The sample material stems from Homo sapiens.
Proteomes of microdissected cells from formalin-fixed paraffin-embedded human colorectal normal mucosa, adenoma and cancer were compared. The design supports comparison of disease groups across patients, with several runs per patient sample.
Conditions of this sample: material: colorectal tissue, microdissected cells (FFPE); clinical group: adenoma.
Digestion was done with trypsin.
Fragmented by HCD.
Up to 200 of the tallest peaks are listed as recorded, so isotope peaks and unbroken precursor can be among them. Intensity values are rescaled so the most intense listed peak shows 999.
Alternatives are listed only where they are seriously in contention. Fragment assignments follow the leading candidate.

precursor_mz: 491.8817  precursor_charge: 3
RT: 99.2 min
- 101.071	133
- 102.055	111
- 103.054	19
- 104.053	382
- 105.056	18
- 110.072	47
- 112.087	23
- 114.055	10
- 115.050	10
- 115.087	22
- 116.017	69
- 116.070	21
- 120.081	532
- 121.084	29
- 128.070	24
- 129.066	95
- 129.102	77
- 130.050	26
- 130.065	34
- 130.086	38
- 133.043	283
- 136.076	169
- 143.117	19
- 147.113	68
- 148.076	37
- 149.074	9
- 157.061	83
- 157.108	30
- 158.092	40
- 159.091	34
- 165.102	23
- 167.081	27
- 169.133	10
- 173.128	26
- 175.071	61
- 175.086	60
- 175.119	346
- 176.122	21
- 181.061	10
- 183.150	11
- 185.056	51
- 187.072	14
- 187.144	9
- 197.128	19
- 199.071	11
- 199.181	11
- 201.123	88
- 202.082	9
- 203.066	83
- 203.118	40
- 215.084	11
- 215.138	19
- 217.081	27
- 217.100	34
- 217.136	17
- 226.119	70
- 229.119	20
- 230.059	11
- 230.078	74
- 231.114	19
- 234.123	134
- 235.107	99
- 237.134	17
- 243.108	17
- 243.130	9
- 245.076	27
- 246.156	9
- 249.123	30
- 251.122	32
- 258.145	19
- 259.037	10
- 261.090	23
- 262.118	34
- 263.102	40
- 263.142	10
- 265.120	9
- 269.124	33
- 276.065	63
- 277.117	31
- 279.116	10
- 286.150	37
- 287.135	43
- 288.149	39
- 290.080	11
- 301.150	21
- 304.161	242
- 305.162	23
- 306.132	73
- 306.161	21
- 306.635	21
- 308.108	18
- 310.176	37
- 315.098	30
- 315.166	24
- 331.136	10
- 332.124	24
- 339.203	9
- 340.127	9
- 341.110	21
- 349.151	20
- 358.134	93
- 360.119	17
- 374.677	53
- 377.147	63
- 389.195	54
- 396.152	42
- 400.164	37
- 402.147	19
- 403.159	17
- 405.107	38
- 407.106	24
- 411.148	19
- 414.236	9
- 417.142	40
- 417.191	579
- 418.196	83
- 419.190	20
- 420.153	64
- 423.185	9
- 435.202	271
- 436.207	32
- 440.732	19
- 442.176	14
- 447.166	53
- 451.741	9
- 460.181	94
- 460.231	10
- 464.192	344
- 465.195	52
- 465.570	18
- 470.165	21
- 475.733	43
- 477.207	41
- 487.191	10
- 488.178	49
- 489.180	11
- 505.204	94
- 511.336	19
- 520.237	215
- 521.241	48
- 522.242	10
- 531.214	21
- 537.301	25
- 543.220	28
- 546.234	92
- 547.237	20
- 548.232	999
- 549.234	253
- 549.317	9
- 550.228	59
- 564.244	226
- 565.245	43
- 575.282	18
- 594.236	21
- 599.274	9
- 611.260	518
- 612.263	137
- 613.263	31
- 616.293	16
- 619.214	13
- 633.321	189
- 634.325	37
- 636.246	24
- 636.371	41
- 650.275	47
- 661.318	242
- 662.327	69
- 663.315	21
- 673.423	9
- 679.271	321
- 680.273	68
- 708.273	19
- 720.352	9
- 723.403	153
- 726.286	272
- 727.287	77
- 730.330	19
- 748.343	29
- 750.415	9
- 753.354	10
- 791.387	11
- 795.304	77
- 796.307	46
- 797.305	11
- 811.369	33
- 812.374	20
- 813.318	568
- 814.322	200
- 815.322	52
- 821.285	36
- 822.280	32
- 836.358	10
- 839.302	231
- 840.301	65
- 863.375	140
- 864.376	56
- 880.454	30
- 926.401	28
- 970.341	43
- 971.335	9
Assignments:
mz,ion
102.055,immonium E
104.053,immonium M
105.056,immonium M M+1
112.087,immonium R-NH3
120.081,immonium F
121.084,immonium F M+1
133.043,immonium C(cam)
157.108,y1-H2O
158.092,y1-NH3
173.128,int(IS-CO)
175.071,int(SD-CO)
175.119,y1
176.122,y1 M+1
185.056,int(SD-H2O)
201.123,int(IS)
203.066,int(SD)
235.107,int(DF-CO)
261.090,int(ME)
263.102,int(DF)
286.150,y2-H2O
287.135,y2-NH3
288.149,b2
290.080,int(C(+57.02)E)
304.161,y2
305.162,y2 M+1
306.132,y4(2+)
306.635,y4(2+) M+1
308.108,int(FC(+57.02))
374.677,b6(2+)
389.195,a3
400.164,b3-NH3
417.191,b3
418.196,b3 M+1
423.185,b7-H2O(2+)
447.166,y3-NH3
464.192,y3
465.195,y3 M+1
520.237,a4
521.241,a4 M+1
522.242,a4 M+2
548.232,b4
549.234,b4 M+1
594.236,y4-NH3
611.260,y4
612.263,y4 M+1
613.263,y4 M+2
633.321,a5
634.325,a5 M+1
661.318,b5
662.327,b5 M+1
708.273,y5-H2O
720.352,a6
726.286,y5
727.287,y5 M+1
730.330,b6-H2O
748.343,b6
795.304,y6-H2O
796.307,y6-H2O M+1
797.305,y6-H2O M+2
813.318,y6
814.322,y6 M+1
815.322,y6 M+2
863.375,b7
864.376,b7 M+1
926.401,y7
First choice: RMEMISDFC(+57.02)ER, 0.99
Mods: carbamidomethylation on C9
Chemical formula: C59H96N18O20S3
Theoretical neutral mass: 1472.6210 Da
Precursor mass error: +1.5 ppm
Bond coverage: 9 of 10
Protein match: Histo-blood group ABO system transferase (ABO, P16442)
Species: Homo sapiens
Observed mass: 1472.623 Da
Stretches of unproven order: R1-M2